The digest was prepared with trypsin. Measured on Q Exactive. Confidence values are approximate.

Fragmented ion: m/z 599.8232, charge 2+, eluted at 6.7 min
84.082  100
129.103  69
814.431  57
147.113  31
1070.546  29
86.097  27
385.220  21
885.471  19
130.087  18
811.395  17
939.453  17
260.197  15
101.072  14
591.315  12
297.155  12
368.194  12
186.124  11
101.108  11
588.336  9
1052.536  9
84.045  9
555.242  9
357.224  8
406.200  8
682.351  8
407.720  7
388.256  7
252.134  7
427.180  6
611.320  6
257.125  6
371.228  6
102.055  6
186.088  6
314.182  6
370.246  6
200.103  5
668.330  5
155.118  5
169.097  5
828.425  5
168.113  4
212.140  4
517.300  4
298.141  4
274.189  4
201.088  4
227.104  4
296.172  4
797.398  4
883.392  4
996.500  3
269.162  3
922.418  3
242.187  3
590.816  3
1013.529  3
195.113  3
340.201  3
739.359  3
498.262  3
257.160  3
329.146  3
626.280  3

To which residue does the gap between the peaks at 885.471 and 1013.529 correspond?
The observed gap, 128.058, agrees with the residue mass of glutamine (Q), 128.059.

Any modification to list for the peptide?
No modifications to list.

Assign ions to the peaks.
84.05 immonium E-18
84.08 immonium K-17
86.10 immonium L/I
101.07 immonium Q
101.11 a(1)
102.06 immonium E
129.10 y(1)-18
130.09 y(1)-17
147.11 y(1)
168.11 b(2)-18
169.10 b(2)-17
186.09 int(GQ)
186.12 b(2)
200.10 int(QA)
201.09 int(EA)
227.10 int(PE)
242.19 y(2)-18
257.13 int(GQA)
260.20 y(2)
296.17 b(3)-18
297.16 b(3)-17
298.14 int(APE)
314.18 b(3)
329.15 int(AEQ)
357.22 a(4)
368.19 b(4)-17
370.25 y(3)-18
371.23 y(3)-17
385.22 b(4)
388.26 y(3)
406.20 b(8)^2
407.72 y(7)^2
427.18 int(PEAE)
498.26 y(9)-18^2
517.30 y(4)
555.24 int(PEAEQ)
588.34 y(5)
590.82 precursor-18^2
591.32 precursor-17^2
611.32 b(6)
668.33 int(PEAEQL)
682.35 b(7)
797.40 y(7)-17
811.40 b(8)
814.43 y(7)
885.47 y(8)
939.45 b(9)
996.50 y(9)-17
1013.53 y(9)
1052.54 b(10)
1070.55 y(10)

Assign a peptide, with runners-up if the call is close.
KGQAPEAEQLK
Posterior probability: 0.99

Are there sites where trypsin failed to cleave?
The count is 1, after K1.